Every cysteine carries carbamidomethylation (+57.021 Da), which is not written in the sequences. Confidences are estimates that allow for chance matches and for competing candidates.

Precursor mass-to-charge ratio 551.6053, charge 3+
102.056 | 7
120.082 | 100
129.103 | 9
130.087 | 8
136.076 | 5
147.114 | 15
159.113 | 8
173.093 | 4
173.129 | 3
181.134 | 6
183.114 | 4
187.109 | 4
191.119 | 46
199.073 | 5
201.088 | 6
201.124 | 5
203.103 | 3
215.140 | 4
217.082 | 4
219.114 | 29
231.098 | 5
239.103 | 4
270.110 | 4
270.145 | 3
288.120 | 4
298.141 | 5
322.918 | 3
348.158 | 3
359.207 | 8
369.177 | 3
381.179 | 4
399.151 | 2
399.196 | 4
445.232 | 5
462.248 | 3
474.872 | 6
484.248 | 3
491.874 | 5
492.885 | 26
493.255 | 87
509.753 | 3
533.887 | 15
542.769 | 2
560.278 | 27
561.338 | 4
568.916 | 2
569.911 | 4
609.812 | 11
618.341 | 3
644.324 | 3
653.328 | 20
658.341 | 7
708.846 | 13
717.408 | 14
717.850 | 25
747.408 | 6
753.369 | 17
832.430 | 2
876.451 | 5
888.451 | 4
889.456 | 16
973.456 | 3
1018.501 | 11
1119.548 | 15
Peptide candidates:
1. FAESVTEGDVRWEK | high
Chemical formula: C73H109N19O25
Share of listed intensity explained: 68%
Bonds covered: 11 of 13
Peak assignments: 147.114 = y1 +K; 618.341 = y4 +RWE; 717.408 = y5 +V; 359.207 = y5(2+); 832.430 = y6 +D; 889.456 = y7 +G; 445.232 = y7(2+); 1018.501 = y8 +E; 509.753 = y8(2+); 1119.548 = y9 +T; 560.278 = y9(2+); 609.812 = y10(2+) +V; 653.328 = y11(2+) +S; 717.850 = y12(2+) +E; 753.369 = y13(2+) +A; 219.114 = b2 +FA; 348.158 = b3 +E; 129.103 = y1-H2O; 130.087 = y1-NH3; 644.324 = y11-H2O(2+); 708.846 = y12-H2O(2+); 191.119 = a2; 159.113 = internal-SV-CO; 173.093 = internal-AE-CO; 173.129 = internal-VT-CO; 183.114 = internal-VT-H2O; 187.109 = internal-SV; 199.073 = internal-ES-H2O; 201.088 = internal-AE; 201.124 = internal-VT; 203.103 = internal-TE-CO; 217.082 = internal-ES; 231.098 = internal-TE; 270.110 = internal-AES-H2O; 288.120 = internal-AES; 102.056 = E immonium; 120.082 = F immonium

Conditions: The sample is from Homo sapiens. Conditions of this sample: material: colorectal tissue, microdissected cells (FFPE); clinical group: adenoma. Tandem mass spectra were obtained by HCD.